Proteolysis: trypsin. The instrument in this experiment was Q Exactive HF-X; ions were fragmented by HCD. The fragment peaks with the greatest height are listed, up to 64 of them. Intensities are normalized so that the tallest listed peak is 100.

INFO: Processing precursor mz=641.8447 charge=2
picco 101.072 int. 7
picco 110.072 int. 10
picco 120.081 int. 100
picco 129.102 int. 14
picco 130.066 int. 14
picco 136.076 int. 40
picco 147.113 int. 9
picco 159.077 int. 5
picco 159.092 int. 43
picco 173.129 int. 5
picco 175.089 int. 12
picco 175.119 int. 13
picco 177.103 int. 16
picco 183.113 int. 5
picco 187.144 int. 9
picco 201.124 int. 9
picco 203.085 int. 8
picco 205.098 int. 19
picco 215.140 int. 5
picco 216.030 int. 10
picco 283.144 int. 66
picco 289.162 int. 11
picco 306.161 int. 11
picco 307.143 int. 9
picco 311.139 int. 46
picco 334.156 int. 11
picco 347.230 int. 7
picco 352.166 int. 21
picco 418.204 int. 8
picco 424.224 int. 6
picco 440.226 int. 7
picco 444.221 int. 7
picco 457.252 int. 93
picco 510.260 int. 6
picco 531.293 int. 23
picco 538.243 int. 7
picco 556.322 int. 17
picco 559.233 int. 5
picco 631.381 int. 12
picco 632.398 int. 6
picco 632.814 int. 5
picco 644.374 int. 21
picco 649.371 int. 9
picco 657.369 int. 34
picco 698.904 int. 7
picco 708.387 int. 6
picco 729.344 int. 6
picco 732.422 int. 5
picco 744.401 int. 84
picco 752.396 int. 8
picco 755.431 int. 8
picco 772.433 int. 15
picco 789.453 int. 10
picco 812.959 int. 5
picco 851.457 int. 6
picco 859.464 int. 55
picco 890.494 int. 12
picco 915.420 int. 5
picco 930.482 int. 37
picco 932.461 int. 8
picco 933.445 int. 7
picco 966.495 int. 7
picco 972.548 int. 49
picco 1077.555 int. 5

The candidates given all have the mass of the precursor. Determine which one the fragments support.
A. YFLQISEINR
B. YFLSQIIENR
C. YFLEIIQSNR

B, i.e. YFLSQIIENR. Matched fragment ions of the b and y series: 8 for A, 11 for B and 6 for C.

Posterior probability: 99%
Annotated peaks: 101.072 Q immonium | 120.081 F immonium | 136.076 Y immonium | 173.129 internal-LS-CO | 175.119 y1 | 183.113 internal-LS-H2O | 201.124 internal-LS | 283.144 a2 | 289.162 y2 | 311.139 b2 | 418.204 y3 | 424.224 b3 | 531.293 y4 | 644.374 y5 | 752.396 b6 | 772.433 y6 | 859.464 y7 | 972.548 y8